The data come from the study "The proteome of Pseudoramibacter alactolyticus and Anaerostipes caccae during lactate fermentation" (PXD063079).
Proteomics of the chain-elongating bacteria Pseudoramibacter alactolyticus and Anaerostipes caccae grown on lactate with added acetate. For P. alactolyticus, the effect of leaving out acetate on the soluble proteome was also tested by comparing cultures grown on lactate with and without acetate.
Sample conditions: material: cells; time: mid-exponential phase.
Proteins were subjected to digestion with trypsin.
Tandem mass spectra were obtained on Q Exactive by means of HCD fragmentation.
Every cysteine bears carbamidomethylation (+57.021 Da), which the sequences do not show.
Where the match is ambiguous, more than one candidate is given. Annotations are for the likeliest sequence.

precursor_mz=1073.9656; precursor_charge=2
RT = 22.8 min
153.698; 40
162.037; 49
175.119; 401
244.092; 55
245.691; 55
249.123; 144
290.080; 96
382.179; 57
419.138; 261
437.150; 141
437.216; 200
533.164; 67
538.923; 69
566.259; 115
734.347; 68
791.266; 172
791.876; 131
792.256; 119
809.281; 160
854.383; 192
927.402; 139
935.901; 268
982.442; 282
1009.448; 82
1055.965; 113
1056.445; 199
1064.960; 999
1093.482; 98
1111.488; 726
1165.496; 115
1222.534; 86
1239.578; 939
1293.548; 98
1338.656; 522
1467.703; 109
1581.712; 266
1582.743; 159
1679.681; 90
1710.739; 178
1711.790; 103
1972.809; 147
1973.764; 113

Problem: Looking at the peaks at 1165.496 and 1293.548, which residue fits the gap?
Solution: The two peaks differ by 128.052; this matches glutamine (Q), residue mass 128.059.

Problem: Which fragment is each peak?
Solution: 175.119 y1 | 437.216 y3 | 566.259 y4 | 854.383 y6 | 982.442 y7 | 1111.488 y8 | 1239.578 y9 | 1338.656 y10 | 1467.703 y11 | 734.347 y11++ | 1581.712 y12 | 935.901 y14++ | 1009.448 y15++ | 437.150 b3 | 809.281 b6 | 1165.496 b9 | 1293.548 b10 | 1710.739 b13 | 1972.809 b15 | 1093.482 y8-H2O | 1222.534 y9-NH3 | 927.402 y14-NH3++ | 419.138 b3-H2O | 791.266 b6-H2O | 792.256 b6-NH3 | 249.123 a2 | 1064.960 parent-H2O++ | 244.092 EN internal | 290.080 CE internal | 533.164 CENE internal

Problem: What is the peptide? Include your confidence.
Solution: EFCENEVKEQCKEFDR, high